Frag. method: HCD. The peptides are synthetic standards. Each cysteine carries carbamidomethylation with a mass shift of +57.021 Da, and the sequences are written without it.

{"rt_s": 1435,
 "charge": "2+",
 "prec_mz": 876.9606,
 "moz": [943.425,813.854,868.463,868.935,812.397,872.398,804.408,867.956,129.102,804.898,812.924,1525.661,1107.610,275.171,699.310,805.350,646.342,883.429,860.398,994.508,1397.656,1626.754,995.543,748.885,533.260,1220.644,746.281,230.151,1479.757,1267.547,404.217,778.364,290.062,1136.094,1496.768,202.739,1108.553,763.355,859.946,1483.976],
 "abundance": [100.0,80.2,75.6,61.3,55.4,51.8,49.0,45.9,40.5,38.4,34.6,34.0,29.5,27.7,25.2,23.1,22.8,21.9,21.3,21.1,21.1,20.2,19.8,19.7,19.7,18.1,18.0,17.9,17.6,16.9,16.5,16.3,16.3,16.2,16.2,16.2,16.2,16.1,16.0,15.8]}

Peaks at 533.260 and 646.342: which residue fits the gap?
Observed difference: 113.082. Matching residue: leucine or isoleucine (L/I). Residue mass: 113.084.

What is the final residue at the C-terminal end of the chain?
K, that is, lysine.

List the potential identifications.
KQSLGEDHVILEEQK (99%)

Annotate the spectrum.
868.463 (parent-NH3++) | 804.408 (y(14)-NH3++) | 867.956 (parent-H2O++) | 129.102 (y(1)-H2O) | 812.924 (y(14)++) | 275.171 (y(2)) | 646.342 (y(5)) | 994.508 (b(9)) | 995.543 (y(8)) | 748.885 (y(13)++) | 533.260 (y(4)) | 1220.644 (b(11)) | 1479.757 (y(13)-NH3) | 404.217 (y(3)) | 1496.768 (y(13))